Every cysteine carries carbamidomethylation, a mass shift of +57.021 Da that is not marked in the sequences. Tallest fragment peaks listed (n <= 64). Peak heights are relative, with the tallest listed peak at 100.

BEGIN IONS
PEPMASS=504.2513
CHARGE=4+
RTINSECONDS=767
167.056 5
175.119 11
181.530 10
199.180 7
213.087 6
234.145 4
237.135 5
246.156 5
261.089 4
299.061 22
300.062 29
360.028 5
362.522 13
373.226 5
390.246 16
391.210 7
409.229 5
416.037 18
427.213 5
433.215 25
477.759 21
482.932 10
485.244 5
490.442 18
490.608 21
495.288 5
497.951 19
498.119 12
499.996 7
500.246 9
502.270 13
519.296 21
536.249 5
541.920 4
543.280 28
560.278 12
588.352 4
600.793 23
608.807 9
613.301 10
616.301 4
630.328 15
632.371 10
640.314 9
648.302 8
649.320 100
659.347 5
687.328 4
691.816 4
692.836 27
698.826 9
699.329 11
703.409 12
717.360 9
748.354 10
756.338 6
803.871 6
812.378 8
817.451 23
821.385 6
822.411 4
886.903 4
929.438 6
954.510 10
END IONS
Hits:
#1 KIMEQSPDMHNAEISKR | confident, 99%
PTMs: none; Error: -0.5 ppm; Intensity explained: 60%; Neutral mass: 2012.976 Da
What each peak is:
m/z 649.320: y11(2+)
m/z 543.280: y9(2+)
m/z 692.836: y12(2+)
m/z 433.215: y11(3+)
m/z 817.451: y7
m/z 600.793: y10(2+)
m/z 477.759: y8(2+)
m/z 390.246: y3
m/z 630.328: b5
m/z 502.270: b4
m/z 362.522: y9(3+)
m/z 703.409: y6
m/z 175.119: y1
m/z 954.510: y8
m/z 613.301: b5-17
m/z 632.371: y5
m/z 748.354: y13-17(2+)
m/z 500.246: precursor-17(4+) M+1
m/z 717.360: b6
m/z 640.314: y11-18(2+)
m/z 812.378: y14-18(2+)
m/z 499.996: precursor-17(4+)
m/z 821.385: y14(2+)
m/z 929.438: b8
m/z 803.871: b14-18(2+)
m/z 213.087: PD internal
m/z 756.338: b13(2+)
m/z 373.226: b3
m/z 409.229: y7(2+)
m/z 485.244: b4-17
m/z 261.089: ME internal
m/z 886.903: y15(2+)
m/z 691.816: b12(2+)

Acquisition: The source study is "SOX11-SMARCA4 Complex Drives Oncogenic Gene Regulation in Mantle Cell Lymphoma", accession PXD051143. organism=Homo sapiens. Enzyme used for proteolysis: trypsin. For these measurements the instrument was Orbitrap Fusion Lumos and fragmentation was done by HCD.